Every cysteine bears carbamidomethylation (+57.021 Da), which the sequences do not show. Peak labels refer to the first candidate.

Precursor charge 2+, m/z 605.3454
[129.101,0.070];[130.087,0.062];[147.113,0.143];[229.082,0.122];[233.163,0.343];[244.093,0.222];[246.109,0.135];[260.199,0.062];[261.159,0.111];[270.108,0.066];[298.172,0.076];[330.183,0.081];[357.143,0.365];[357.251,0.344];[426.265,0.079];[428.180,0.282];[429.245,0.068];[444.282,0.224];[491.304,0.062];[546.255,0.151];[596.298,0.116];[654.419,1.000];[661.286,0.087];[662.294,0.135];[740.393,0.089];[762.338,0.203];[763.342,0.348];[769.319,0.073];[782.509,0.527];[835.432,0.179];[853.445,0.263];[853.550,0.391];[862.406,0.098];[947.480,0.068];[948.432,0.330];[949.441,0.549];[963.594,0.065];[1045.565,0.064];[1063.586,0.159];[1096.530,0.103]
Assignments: y1-H2O at 129.101, y1-NH3 at 130.087, y1 at 147.113, b2 at 229.082, DQ internal at 244.093, y2 at 260.199, b3 at 357.143, y3 at 357.251, b4 at 428.180, y4 at 444.282, y9++ at 491.304, y6 at 654.419, y7 at 782.509, b8-H2O at 835.432, b8 at 853.445, y8 at 853.550, y9-H2O at 963.594, b10-H2O at 1045.565, b10 at 1063.586
Leading candidate: (+42.01)-ADQAKPISPLK
Match confidence: 99%
Mods: acetylation on the N-terminus; Calculated mass: 1208.6765 Da; Bond coverage: 8 of 10; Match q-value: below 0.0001; Taxon: Sus scrofa; Observed mass: 1208.676 Da; Stretches of unproven order: A1-D2, P6-I7

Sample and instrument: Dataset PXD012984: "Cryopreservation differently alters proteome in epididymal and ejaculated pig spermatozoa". The biological material was derived from Sus scrofa domesticus. Conditions of this sample: material: spermatozoa. The protease used was trypsin. Instrument = TripleTOF 5600.